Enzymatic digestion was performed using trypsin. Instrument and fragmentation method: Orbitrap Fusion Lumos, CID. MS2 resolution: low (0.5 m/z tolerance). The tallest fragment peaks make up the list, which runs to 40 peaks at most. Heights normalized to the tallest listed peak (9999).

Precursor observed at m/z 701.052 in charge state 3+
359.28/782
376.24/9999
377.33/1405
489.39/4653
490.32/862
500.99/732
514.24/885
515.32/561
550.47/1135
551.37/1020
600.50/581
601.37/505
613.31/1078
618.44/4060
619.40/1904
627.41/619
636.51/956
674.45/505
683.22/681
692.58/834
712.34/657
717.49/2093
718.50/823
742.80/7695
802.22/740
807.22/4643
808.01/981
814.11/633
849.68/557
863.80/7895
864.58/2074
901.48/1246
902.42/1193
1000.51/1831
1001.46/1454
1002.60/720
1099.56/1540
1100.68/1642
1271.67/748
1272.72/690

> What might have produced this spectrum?
MQVNAEEVVVGDLVEIK[TMT6plex] (very strong, 99%)

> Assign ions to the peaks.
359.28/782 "unassigned"
376.24/9999 "y1"
377.33/1405 "y1 M+1"
489.39/4653 "y2"
490.32/862 "y2 M+1"
500.99/732 "b9 2+"
514.24/885 "unassigned"
515.32/561 "unassigned"
550.47/1135 "b10 2+"
551.37/1020 "unassigned"
600.50/581 "y3-H2O"
601.37/505 "unassigned"
613.31/1078 "unassigned"
618.44/4060 "y3"
619.40/1904 "y3 M+1"
627.41/619 "b12-H2O 2+"
636.51/956 "b12 2+"
674.45/505 "unassigned"
683.22/681 "unassigned"
692.58/834 "unassigned"
712.34/657 "unassigned"
717.49/2093 "y4"
718.50/823 "y4 M+1"
742.80/7695 "b14 2+"
802.22/740 "b7"
807.22/4643 "b15 2+"
808.01/981 "unassigned"
814.11/633 "unassigned"
849.68/557 "unassigned"
863.80/7895 "b16 2+"
864.58/2074 "unassigned"
901.48/1246 "b8"
902.42/1193 "unassigned"
1000.51/1831 "b9"
1001.46/1454 "b9 M+1"
1002.60/720 "unassigned"
1099.56/1540 "b10"
1100.68/1642 "unassigned"
1271.67/748 "b12"
1272.72/690 "b12 M+1"

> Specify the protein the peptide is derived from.
Sodium/potassium-transporting ATPase subunit alpha-3 (ATP1A3, P13637), residues 168 to 184.

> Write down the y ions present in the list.
y1, y2, y3 and y4.